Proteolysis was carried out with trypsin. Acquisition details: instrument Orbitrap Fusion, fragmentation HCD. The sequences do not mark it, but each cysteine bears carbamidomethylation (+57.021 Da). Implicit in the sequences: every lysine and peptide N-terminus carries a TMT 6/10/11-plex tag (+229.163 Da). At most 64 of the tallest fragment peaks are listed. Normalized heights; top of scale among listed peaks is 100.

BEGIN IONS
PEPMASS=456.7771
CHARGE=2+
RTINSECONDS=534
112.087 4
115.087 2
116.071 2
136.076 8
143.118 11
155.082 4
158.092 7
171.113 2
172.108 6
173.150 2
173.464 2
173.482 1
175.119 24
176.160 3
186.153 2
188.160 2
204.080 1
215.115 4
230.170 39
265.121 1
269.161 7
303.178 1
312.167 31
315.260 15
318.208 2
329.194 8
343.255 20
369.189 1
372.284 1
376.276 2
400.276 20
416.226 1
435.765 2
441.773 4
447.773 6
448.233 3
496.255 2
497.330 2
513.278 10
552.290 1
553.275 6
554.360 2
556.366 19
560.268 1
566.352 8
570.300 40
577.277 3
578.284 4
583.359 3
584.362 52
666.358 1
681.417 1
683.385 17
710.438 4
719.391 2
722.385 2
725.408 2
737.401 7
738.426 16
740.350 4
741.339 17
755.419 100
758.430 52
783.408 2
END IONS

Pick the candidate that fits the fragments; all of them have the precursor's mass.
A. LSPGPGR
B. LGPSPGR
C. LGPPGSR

LGPSPGR, candidate B. The b and y ion matches total 7 for A, 10 for B and 8 for C.

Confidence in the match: 99%
Labelled peaks:
| m/z | ion |
|---|---|
| 175.119 | y1 |
| 329.194 | y3 |
| 416.226 | y4 |
| 513.278 | y5 |
| 570.300 | y6 |
| 343.255 | b1 |
| 400.276 | b2 |
| 497.330 | b3 |
| 584.362 | b4 |
| 681.417 | b5 |
| 158.092 | y1-NH3 |
| 215.115 | y2-NH3 |
| 312.167 | y3-NH3 |
| 496.255 | y5-NH3 |
| 552.290 | y6-H2O |
| 553.275 | y6-NH3 |
| 566.352 | b4-H2O |
| 315.260 | a1 |
| 372.284 | a2 |
| 556.366 | a4 |
| 447.773 | prec-H2O²⁺ |
| 155.082 | int(GP) |
| 112.087 | Imm-R-NH3 |
| 230.170 | intact tag |